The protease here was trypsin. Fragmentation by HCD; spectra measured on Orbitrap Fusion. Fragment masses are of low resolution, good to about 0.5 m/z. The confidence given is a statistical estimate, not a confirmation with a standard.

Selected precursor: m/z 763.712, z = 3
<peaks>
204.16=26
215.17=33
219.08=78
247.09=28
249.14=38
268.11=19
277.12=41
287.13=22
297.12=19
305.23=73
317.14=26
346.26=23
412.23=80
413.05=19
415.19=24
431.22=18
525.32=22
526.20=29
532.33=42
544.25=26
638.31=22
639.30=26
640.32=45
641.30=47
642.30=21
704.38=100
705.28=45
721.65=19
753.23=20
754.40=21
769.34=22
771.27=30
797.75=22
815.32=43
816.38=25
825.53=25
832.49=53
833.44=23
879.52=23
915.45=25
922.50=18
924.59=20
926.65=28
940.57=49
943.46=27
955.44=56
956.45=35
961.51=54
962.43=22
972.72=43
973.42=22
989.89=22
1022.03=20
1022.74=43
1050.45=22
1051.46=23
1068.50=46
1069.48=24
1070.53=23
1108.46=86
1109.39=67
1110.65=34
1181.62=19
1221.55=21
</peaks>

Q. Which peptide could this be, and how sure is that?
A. ALTEEPAGADLIFEQGDNITGK 0.99

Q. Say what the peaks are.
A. 204.16 y2, 305.23 y3, 532.33 y5, 704.38 y7, 832.49 y8, 961.51 y9, 1108.46 y10, 1221.55 y11, 415.19 b4, 544.25 b5, 641.30 b6, 769.34 b8, 955.44 b10, 1068.50 b11, 1181.62 b12, 879.52 b17(2+), 287.13 y3-18, 943.46 y9-18, 268.11 b3-18, 642.30 b6 iso1, 705.28 y7 iso1, 833.44 y8 iso1, 956.45 b10 iso1, 962.43 y9 iso1, 1069.48 b11 iso1, 1109.39 y10 iso1